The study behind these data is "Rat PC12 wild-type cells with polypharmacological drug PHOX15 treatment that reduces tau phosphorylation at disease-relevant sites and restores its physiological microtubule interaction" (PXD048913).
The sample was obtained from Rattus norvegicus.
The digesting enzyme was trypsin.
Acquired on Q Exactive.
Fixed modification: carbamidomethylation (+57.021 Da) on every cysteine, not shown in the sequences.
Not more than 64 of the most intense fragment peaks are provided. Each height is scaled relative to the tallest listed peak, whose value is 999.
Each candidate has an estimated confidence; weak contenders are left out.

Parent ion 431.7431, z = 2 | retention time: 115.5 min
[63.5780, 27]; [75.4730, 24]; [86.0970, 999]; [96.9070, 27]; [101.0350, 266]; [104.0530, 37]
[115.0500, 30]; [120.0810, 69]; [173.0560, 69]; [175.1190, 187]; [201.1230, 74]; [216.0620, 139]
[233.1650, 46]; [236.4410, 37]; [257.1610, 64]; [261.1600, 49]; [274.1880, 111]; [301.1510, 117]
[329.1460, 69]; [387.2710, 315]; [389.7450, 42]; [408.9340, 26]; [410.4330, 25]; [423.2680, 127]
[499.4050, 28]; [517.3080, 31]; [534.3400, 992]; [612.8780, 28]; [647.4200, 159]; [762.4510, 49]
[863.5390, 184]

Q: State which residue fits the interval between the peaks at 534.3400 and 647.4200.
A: The gap amounts to 113.0800; the matching residue is leucine or isoleucine (L/I) at residue mass 113.0841.

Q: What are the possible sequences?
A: (+43.01)-GDIFLVR [high, 90%]

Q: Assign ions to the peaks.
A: 175.12 -> y1; 274.19 -> y2; 387.27 -> y3; 534.34 -> y4; 647.42 -> y5; 762.45 -> y6; 101.04 -> b1; 216.06 -> b2; 329.15 -> b3; 257.16 -> y2-NH3; 517.31 -> y4-NH3; 301.15 -> a3; 233.17 -> int. IF-CO; 261.16 -> int. IF; 86.10 -> imm(L/I); 120.08 -> imm(F)

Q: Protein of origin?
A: Transitional endoplasmic reticulum ATPase (Vcp, P46462), residues 149 to 155; the same sequence is also encoded elsewhere (other genes: 1).

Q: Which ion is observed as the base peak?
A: At m/z 86.0970 the ion is imm(L/I), which denotes the immonium ion of leucine or isoleucine.